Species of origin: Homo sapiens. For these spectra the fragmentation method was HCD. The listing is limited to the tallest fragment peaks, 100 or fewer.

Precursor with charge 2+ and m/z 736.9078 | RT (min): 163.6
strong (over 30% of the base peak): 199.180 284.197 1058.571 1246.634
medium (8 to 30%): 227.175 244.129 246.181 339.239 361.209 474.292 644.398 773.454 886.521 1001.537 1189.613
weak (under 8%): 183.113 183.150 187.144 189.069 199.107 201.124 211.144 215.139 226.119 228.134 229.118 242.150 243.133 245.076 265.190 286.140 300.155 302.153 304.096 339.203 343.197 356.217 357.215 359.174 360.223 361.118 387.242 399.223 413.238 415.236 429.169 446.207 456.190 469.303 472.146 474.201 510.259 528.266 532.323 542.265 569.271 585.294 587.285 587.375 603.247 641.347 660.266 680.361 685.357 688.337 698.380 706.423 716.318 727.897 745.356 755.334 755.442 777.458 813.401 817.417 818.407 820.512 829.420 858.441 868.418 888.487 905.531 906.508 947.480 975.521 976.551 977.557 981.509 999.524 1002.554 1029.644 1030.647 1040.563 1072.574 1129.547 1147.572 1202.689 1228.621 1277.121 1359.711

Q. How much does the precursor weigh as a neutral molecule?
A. It comes to 1471.801 Da, via (m/z − 1.00728) × 2.

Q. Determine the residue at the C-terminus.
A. Valine (V).

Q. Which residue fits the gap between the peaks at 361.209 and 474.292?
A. The spacing of 113.083 matches leucine or isoleucine (L/I), whose residue mass is 113.084.

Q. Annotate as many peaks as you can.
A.
mz,ion
246.181,y2
361.209,y3
474.292,y4
587.375,y5
644.398,y6
886.521,y8
1058.571,y10
1189.613,y11
1246.634,y12
1359.711,y13
680.361,y13(2+)
227.175,b2
284.197,b3
415.236,b4
587.285,b6
829.420,b8
999.524,b10
343.197,y3-H2O
1040.563,y10-H2O
1228.621,y12-H2O
569.271,b6-H2O
868.418,b9-H2O
981.509,b10-H2O
199.180,a2
387.242,a4
727.897,prec-H2O(2+)
189.069,int. GM
201.124,int. DI-CO
215.139,int. IE-CO
229.118,int. DI
243.133,int. IE
244.129,int. DK
286.140,int. GDI
300.155,int. IEG
302.153,int. LGM
304.096,int. MGD
357.215,int. IDK
359.174,int. LGMG
361.118,int. GMGD
399.223,int. GLID
413.238,int. IEGL

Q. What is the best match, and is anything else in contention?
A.
1. LLGMGDIEGLIDKV: 99%

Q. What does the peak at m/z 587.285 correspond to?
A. Identity of m/z 587.285: b6 - the first 6 residues (LLGMGD), charge 1+.

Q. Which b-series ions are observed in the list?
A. b2, b3, b4, b6, b8 and b10.

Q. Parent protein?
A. Signal recognition particle subunit SRP54 (SRP54, P61011), residues 294 to 307.